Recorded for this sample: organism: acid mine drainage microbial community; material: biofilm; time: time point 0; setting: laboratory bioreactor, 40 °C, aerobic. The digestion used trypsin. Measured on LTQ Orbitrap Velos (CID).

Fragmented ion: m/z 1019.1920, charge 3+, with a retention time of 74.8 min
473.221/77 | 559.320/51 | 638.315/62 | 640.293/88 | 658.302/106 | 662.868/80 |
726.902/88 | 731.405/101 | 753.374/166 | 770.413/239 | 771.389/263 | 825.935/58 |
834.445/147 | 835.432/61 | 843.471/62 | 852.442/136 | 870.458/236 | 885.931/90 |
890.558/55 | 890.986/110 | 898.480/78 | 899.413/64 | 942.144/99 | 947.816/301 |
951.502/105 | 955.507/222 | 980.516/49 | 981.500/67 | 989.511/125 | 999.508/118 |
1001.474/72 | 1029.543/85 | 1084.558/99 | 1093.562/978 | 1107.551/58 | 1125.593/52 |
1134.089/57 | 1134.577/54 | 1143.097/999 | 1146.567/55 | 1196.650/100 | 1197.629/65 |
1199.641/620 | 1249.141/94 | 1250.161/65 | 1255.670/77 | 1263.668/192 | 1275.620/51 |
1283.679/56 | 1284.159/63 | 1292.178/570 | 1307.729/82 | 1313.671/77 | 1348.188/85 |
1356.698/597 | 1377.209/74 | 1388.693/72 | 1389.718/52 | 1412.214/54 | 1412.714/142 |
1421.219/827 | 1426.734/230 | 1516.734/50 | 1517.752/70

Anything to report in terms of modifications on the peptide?
No modifications to list.

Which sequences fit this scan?
TLEEGQLVEFEIQSGAKGPQAANVQKVNA (99%)

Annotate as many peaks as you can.
  559.320 y(5)
  843.471 y(8)
  1196.650 y(12)
  662.868 y(13)^2
  726.902 y(15)^2
  770.413 y(16)^2
  834.445 y(17)^2
  890.986 y(18)^2
  955.507 y(19)^2
  1093.562 y(21)^2
  1143.097 y(22)^2
  1199.641 y(23)^2
  1263.668 y(24)^2
  1292.178 y(25)^2
  1356.698 y(26)^2
  1421.219 y(27)^2
  947.816 y(27)^3
  473.221 b(4)
  658.302 b(6)
  771.389 b(7)
  870.458 b(8)
  999.508 b(9)
  1146.567 b(10)
  1275.620 b(11)
  1388.693 b(12)
  1516.734 b(13)
  1249.141 b(24)^2
  1377.209 b(26)^2
  1426.734 b(27)^2
  825.935 y(17)-17^2
  1084.558 y(21)-18^2
  1134.089 y(22)-18^2
  1134.577 y(22)-17^2
  1283.679 y(25)-17^2
  1348.188 y(26)-17^2
  1412.214 y(27)-18^2
  1412.714 y(27)-17^2
  640.293 b(6)-18
  753.374 b(7)-18
  852.442 b(8)-18
  981.500 b(9)-18